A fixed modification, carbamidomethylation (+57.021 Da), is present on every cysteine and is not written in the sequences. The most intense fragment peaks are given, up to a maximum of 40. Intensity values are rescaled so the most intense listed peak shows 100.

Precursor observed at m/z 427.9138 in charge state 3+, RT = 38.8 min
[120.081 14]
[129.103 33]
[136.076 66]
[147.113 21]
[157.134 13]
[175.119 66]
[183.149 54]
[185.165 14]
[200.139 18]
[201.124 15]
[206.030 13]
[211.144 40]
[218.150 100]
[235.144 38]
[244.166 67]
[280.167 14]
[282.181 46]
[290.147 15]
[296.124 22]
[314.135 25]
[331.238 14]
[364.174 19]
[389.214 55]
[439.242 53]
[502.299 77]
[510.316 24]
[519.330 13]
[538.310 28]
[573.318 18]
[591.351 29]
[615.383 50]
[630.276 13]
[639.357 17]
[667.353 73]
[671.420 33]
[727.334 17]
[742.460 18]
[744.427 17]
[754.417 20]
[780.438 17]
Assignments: {"y1": 175.119, "y2": 290.147, "y3": 389.214, "y4": 502.299, "y5": 615.383, "y6": 744.427, "b4": 439.242, "b5": 538.310, "b6": 667.353, "b7": 780.438, "a5": 510.316, "a6": 639.357}
Best match: GRPQVEILVDR (prob. 99%)
Calculated monoisotopic mass: 1280.7201 Da
Error: -0.4 ppm
Backbone bonds with an ion: 7 of 10
Precursor neutral mass: 1280.720 Da
Order taken from the database: G1-Q4

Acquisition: The sample material stems from Moorella thermoacetica ATCC 39073. Recorded for this sample: strain: ATCC 39073. Cleavage enzyme: trypsin. Instrument = Orbitrap Fusion Lumos; fragmentation = HCD.